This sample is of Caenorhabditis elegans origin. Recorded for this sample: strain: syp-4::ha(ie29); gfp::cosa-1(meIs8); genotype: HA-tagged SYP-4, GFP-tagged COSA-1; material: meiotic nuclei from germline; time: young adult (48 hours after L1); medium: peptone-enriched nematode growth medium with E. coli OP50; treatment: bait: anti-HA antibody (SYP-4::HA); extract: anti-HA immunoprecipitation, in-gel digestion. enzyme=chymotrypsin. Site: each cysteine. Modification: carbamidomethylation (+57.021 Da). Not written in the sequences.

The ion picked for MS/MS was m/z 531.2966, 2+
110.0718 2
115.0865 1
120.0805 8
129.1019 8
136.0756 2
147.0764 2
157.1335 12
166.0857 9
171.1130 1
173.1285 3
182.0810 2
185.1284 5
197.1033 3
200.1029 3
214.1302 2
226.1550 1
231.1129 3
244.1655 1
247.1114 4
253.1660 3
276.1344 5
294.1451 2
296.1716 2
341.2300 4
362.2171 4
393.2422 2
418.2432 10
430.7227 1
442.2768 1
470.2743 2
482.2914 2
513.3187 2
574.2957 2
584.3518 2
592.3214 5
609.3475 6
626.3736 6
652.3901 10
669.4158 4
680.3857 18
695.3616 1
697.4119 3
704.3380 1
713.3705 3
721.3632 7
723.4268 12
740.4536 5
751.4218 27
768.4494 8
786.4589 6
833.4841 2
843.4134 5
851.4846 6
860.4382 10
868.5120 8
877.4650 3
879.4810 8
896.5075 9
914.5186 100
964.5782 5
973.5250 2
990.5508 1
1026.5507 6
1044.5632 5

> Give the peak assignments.
y1 166.09
y2 294.15
y5 592.32
y6 721.36
y7 877.47
y8 990.55
b2 185.13
b3 341.23
b4 470.27
b5 626.37
b6 697.41
b7 768.45
b8 896.51
y2-H2O 276.13
y6-NH3 704.34
y7-NH3 860.44
y7-NH3²⁺ 430.72
y8-NH3 973.53
b5-NH3 609.35
b6-NH3 680.39
b7-NH3 751.42
b8-NH3 879.48
a2 157.13
a4 442.28
a6 669.42
a7 740.45
a8 868.51
imm(F) 120.08

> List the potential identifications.
ALRERAAQF
Chance of being right: 0.99
Other contenders: nothing close

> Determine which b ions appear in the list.
b2, b3, b4, b5, b6, b7 and b8.

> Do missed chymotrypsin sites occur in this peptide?
The chain stayed uncut after L2, which makes 1.

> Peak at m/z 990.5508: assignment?
That's y8 at m/z 990.5508, in other words the last 8 residues (LRERAAQF), charge 1+.

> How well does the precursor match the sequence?
With a calculated m/z of 531.2962, the error comes to +0.8 ppm.